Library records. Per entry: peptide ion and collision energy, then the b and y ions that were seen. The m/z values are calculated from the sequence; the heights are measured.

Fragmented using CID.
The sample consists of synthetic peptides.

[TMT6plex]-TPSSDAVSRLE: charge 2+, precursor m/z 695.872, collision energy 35
- 261.145 = 2 y2+
- 331.218 = 23 b1+
- 417.246 = 1 y3+
- 504.278 = 3 y4+
- 515.303 = 5 b3+
- 530.767 = 5 y10++
- 565.804 = 37 b9++
- 602.335 = 2 b4+
- 603.346 = 2 y5+
- 622.346 = 12 b10++
- 674.383 = 100 y6+
- 717.362 = 54 b5+
- 788.399 = 11 b6+
- 789.410 = 4 y7+
- 876.442 = 3 y8+
- 887.467 = 11 b7+
- 963.474 = 3 y9+
- 974.499 = 3 b8+
- 1060.527 = 62 y10+

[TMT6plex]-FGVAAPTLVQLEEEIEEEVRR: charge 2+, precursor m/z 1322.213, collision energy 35
- 377.239 = 3 b1+
- 430.288 = 7 y3+
- 434.260 = 24 b2+
- 533.328 = 54 b3+
- 559.331 = 10 y4+
- 604.366 = 90 b4+
- 675.403 = 95 b5+
- 688.374 = 21 y5+
- 772.456 = 3 b6+
- 817.416 = 4 y6+
- 829.423 = 5 y13++
- 873.503 = 11 b7+
- 885.965 = 12 y14++
- 930.500 = 22 y7+
- 936.489 = 2 y15++
- 985.015 = 24 y16++
- 986.587 = 25 b8+
- 1020.534 = 26 y17++
- 1056.053 = 13 y18++
- 1059.543 = 27 y8+
- 1085.656 = 40 b9+
- 1105.587 = 17 y19++
- 1134.098 = 11 y20++
- 1188.585 = 37 y9+
- 1213.714 = 29 b10+
- 1235.157 = 100 b20++
- 1326.798 = 13 b11+
- 1430.712 = 7 y11+
- 1455.841 = 49 b12+
- 1558.771 = 5 y12+
- 1584.883 = 41 b13+
- 1657.839 = 9 y13+
- 1713.926 = 38 b14+
- 1770.923 = 5 y14+
- 1827.010 = 17 b15+
- 1871.971 = 2 y15+
- 1956.053 = 36 b16+
- 1969.024 = 29 y16+

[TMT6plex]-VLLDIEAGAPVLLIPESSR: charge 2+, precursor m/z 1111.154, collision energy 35
- 329.239 = 7 b1+
- 349.183 = 6 y3+
- 442.323 = 19 b2+
- 555.407 = 17 b3+
- 575.278 = 62 y5+
- 670.434 = 100 b4+
- 688.362 = 21 y6+
- 783.518 = 30 b5+
- 801.446 = 13 y7+
- 912.560 = 52 b6+
- 914.531 = 11 y8+
- 983.597 = 43 b7+
- 1013.599 = 1 y9+
- 1040.619 = 57 b8+
- 1181.689 = 16 y11+
- 1208.709 = 2 b10+
- 1238.710 = 44 y12+
- 1307.777 = 10 b11+
- 1309.747 = 41 y13+
- 1420.861 = 13 b12+
- 1438.790 = 37 y14+
- 1533.945 = 19 b13+
- 1551.874 = 58 y15+
- 1647.029 = 30 b14+
- 1666.901 = 27 y16+
- 1779.985 = 13 y17+
- 1873.125 = 1 b16+
- 1893.069 = 17 y18+

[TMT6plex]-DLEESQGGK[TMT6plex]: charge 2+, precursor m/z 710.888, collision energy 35
- 309.692 = 8 y4++
- 345.197 = 92 b1+
- 376.276 = 19 y1+
- 433.297 = 17 y2+
- 458.281 = 39 b2+
- 490.319 = 86 y3+
- 587.324 = 100 b3+
- 618.377 = 22 y4+
- 705.409 = 64 y5+
- 716.366 = 25 b4+
- 803.398 = 31 b5+
- 834.452 = 81 y6+
- 931.457 = 39 b6+
- 963.494 = 56 y7+
- 988.478 = 19 b7+
- 1045.500 = 19 b8+
- 1076.578 = 72 y8+

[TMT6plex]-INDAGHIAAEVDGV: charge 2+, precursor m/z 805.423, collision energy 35
- 343.254 = 2 b1+
- 389.203 = 1 y4+
- 457.297 = 1 b2+
- 475.766 = 23 b7++
- 511.285 = 34 b8++
- 518.246 = 2 y5+
- 546.804 = 24 b9++
- 572.324 = 22 b3+
- 589.283 = 3 y6+
- 611.325 = 100 b10++
- 643.361 = 5 b4+
- 660.320 = 35 y7+
- 700.383 = 8 b5+
- 718.373 = 92 b12++
- 746.883 = 43 b13++
- 773.404 = 10 y8+
- 837.442 = 19 b6+
- 910.463 = 2 y9+
- 950.526 = 27 b7+
- 967.484 = 2 y10+
- 1021.563 = 18 b8+
- 1038.521 = 9 y11+
- 1092.600 = 10 b9+
- 1221.642 = 4 b10+

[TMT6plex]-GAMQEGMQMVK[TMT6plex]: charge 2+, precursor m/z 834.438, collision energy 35
- 287.192 = 14 b1+
- 358.229 = 26 b2+
- 376.276 = 100 y1+
- 461.756 = 10 y6++
- 475.344 = 38 y2+
- 489.269 = 29 b3+
- 590.307 = 5 y8++
- 606.385 = 36 y3+
- 617.328 = 43 b4+
- 734.443 = 33 y4+
- 746.370 = 81 b5+
- 803.392 = 79 b6+
- 865.484 = 12 y5+
- 922.505 = 86 y6+
- 934.432 = 31 b7+
- 1051.548 = 40 y7+
- 1062.491 = 38 b8+
- 1179.606 = 21 y8+
- 1193.531 = 48 b9+
- 1292.600 = 76 b10+
- 1310.647 = 33 y9+
- 1381.684 = 10 y10+

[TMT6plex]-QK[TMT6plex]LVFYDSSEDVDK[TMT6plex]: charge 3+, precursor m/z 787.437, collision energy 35
- 358.229 = 13 b1+
- 376.276 = 46 y1+
- 414.789 = 25 b3++
- 464.323 = 40 b4++
- 491.303 = 29 y2+
- 537.857 = 35 b5++
- 562.269 = 3 y8++
- 590.371 = 41 y3+
- 619.389 = 28 b6++
- 643.801 = 4 y9++
- 676.903 = 100 b7++
- 705.398 = 31 y4+
- 715.487 = 3 b2+
- 717.335 = 4 y10++
- 720.419 = 33 b8++
- 763.935 = 22 b9++
- 766.870 = 27 y11++
- 828.571 = 38 b3+
- 834.441 = 12 y5+
- 885.969 = 100 b11++
- 921.473 = 13 y6+
- 927.639 = 10 b4+
- 935.504 = 22 b12++
- 993.017 = 54 b13++
- 1002.041 = 11 y13++
- 1008.505 = 49 y7+
- 1074.708 = 5 b5+
- 1123.532 = 20 y8+
- 1237.771 = 1 b6+
- 1286.595 = 10 y9+
- 1352.798 = 4 b7+
- 1433.663 = 9 y10+
- 1532.732 = 1 y11+

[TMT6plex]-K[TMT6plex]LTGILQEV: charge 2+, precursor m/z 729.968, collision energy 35
- 375.187 = 1 y3+
- 429.794 = 7 b4++
- 486.336 = 18 b5++
- 488.271 = 1 y4+
- 542.878 = 18 b6++
- 587.428 = 5 b1+
- 606.908 = 68 b7++
- 658.377 = 1 y6+
- 671.429 = 100 b8++
- 700.512 = 5 b2+
- 801.560 = 3 b3+
- 858.581 = 3 b4+
- 971.665 = 13 b5+
- 1084.749 = 14 b6+
- 1212.808 = 3 b7+

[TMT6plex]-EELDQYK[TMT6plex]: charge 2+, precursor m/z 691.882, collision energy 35
- 359.213 = 13 b1+
- 376.276 = 16 y1+
- 488.255 = 26 b2+
- 539.339 = 15 y2+
- 601.339 = 13 b3+
- 667.398 = 77 y3+
- 716.366 = 100 b4+
- 782.425 = 18 y4+
- 844.425 = 15 b5+
- 895.509 = 19 y5+
- 1007.488 = 11 b6+
- 1024.551 = 14 y6+

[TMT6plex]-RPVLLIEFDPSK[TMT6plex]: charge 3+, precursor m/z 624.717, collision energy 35
- 280.684 = 6 y3++
- 376.276 = 4 y1+
- 404.784 = 5 b5++
- 461.326 = 7 b6++
- 463.308 = 5 y2+
- 525.847 = 26 b7++
- 560.361 = 49 y3+
- 599.381 = 9 b8++
- 656.895 = 100 b9++
- 675.387 = 6 y4+
- 705.421 = 1 b10++
- 808.561 = 2 b5+
- 822.456 = 5 y5+
- 921.645 = 2 b6+
- 951.498 = 2 y6+
- 1050.687 = 3 b7+
- 1312.783 = 2 b9+

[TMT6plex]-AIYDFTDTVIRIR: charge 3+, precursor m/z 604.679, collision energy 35
- 175.119 = 4 y1+
- 279.198 = 3 y4++
- 288.203 = 5 y2+
- 301.207 = 7 b1+
- 328.732 = 2 y5++
- 379.256 = 78 y6++
- 414.291 = 12 b2+
- 436.769 = 3 y7++
- 444.304 = 3 y3+
- 487.293 = 4 y8++
- 557.388 = 11 y4+
- 560.827 = 97 y9++
- 577.355 = 10 b3+
- 618.341 = 2 y10++
- 656.457 = 3 y5+
- 692.382 = 100 b4+
- 699.872 = 6 y11++
- 756.414 = 10 y12++
- 757.504 = 8 y6+
- 762.917 = 36 b11++
- 819.459 = 27 b12++
- 839.450 = 15 b5+
- 872.531 = 3 y7+
- 940.498 = 5 b6+
- 1055.525 = 29 b7+
- 1156.572 = 1 b8+

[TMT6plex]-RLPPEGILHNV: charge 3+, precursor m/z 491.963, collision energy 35
- 232.129 = 11 y2+
- 369.188 = 4 y3+
- 411.755 = 4 b5++
- 440.266 = 4 b6++
- 482.272 = 11 y4+
- 496.808 = 7 b7++
- 553.350 = 100 b8++
- 621.880 = 82 b9++
- 678.901 = 14 b10++
- 1105.693 = 7 b8+

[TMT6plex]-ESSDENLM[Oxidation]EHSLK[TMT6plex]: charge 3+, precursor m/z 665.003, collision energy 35
- 357.229 = 21 y4++
- 376.276 = 36 y1+
- 489.360 = 50 y2+
- 495.268 = 14 y6++
- 551.810 = 14 y7++
- 576.392 = 100 y3+
- 608.831 = 14 y8++
- 648.304 = 36 b4+
- 673.353 = 7 y9++
- 709.309 = 21 b10++
- 713.451 = 29 y4+
- 752.825 = 36 b11++
- 777.346 = 21 b5+
- 809.367 = 14 b12++
- 817.898 = 7 y12++
- 842.493 = 21 y5+
- 891.389 = 29 b6+
- 1004.473 = 21 b7+
- 1151.509 = 7 b8+
- 1216.656 = 14 y8+
- 1280.551 = 14 b9+

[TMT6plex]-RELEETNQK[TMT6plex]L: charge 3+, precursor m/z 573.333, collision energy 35
- 258.161 = 11 b2++
- 314.703 = 11 b3++
- 379.224 = 44 b4++
- 443.745 = 78 b5++
- 489.360 = 67 y2+
- 494.269 = 33 b6++
- 515.314 = 11 b2+
- 551.291 = 33 b7++
- 615.320 = 67 b8++
- 617.418 = 33 y3+
- 731.461 = 22 y4+
- 832.509 = 22 y5+
- 886.483 = 100 b5+
- 961.552 = 11 y6+